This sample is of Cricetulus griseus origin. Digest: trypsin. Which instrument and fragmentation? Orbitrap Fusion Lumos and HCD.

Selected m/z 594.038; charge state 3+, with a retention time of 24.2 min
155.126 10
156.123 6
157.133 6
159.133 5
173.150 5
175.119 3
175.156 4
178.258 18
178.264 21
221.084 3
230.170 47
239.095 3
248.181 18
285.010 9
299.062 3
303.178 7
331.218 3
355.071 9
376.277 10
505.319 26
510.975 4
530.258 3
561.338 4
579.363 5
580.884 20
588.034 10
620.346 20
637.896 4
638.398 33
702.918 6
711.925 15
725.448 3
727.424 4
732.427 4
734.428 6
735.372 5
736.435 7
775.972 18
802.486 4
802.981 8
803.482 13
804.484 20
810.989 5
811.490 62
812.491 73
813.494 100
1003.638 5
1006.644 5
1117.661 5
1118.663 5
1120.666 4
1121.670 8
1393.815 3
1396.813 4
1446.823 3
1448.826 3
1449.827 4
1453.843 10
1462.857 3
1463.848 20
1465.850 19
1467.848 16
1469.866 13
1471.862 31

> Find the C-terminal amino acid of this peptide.
Residue: lysine (K).

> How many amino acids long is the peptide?
7 residues long.

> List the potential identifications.
[TMT6plex]-TK[TMT6plex]K[TMT6plex]DDEK[TMT6plex]
Assignment confidence: very high

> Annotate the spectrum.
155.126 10 unknown
156.123 6 unknown
157.133 6 unknown
159.133 5 unknown
173.150 5 unknown
175.119 3 unknown
175.156 4 unknown
178.258 18 unknown
178.264 21 unknown
221.084 3 unknown
230.170 47 intact tag
239.095 3 unknown
248.181 18 unknown
285.010 9 unknown
299.062 3 unknown
303.178 7 unknown
331.218 3 b(1)
355.071 9 unknown
376.277 10 y(1)
505.319 26 y(2)
510.975 4 unknown
530.258 3 unknown
561.338 4 unknown
579.363 5 unknown
580.884 20 b(4)²⁺
588.034 10 parent-H2O³⁺
620.346 20 y(3)
637.896 4 unknown
638.398 33 b(5)²⁺
702.918 6 b(6)²⁺
711.925 15 unknown
725.448 3 y(6)²⁺
727.424 4 unknown
732.427 4 unknown
734.428 6 unknown
735.372 5 y(4)
736.435 7 unknown
775.972 18 unknown
802.486 4 unknown
802.981 8 unknown
803.482 13 unknown
804.484 20 unknown
810.989 5 unknown
811.490 62 unknown
812.491 73 unknown
813.494 100 unknown
1003.638 5 unknown
1006.644 5 unknown
1117.661 5 unknown
1118.663 5 unknown
1120.666 4 unknown
1121.670 8 unknown
1393.815 3 unknown
1396.813 4 unknown
1446.823 3 unknown
1448.826 3 unknown
1449.827 4 unknown
1453.843 10 unknown
1462.857 3 unknown
1463.848 20 unknown
1465.850 19 unknown
1467.848 16 unknown
1469.866 13 unknown
1471.862 31 unknown

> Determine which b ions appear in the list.
b1, b4, b5 and b6.